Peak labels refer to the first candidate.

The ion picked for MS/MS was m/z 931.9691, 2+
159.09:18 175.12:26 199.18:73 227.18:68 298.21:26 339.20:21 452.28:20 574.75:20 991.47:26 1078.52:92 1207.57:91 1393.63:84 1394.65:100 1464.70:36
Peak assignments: 159.09: immonium W; 175.12: y1; 199.18: a2; 227.18: b2; 298.21: b3; 452.28: b5-H2O; 991.47: y9; 1078.52: y10; 1207.57: y11; 1393.63: y12; 1394.65: y12 iso1; 1464.70: y13
Plausible peptides:
1) LIATAWESSAVEAMVER (prob. 99%)
Share of listed intensity explained: 94%
Bond coverage: 8 of 16
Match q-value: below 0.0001
Organism: Pseudomonas aeruginosa
Stretches of unproven order: S9-E16

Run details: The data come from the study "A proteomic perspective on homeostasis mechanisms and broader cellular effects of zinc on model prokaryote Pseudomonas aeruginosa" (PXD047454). The sample was taken from Pseudomonas aeruginosa PAO1. Proteomic study of how zinc availability affects Pseudomonas aeruginosa, comparing cultures grown in M9 minimal medium with or without 14.2 µM added Zn2+. Strain MPAO1 and a cntM knockout unable to make the zinc-complexing metabolite pseudopaline were used, with biological triplicates analysed by both DDA and DIA. Experimental condition: material: cells; medium: M9 minimal medium; time: 16 h (mid-log phase). Protease for the digest: trypsin. The instrument was Q Exactive.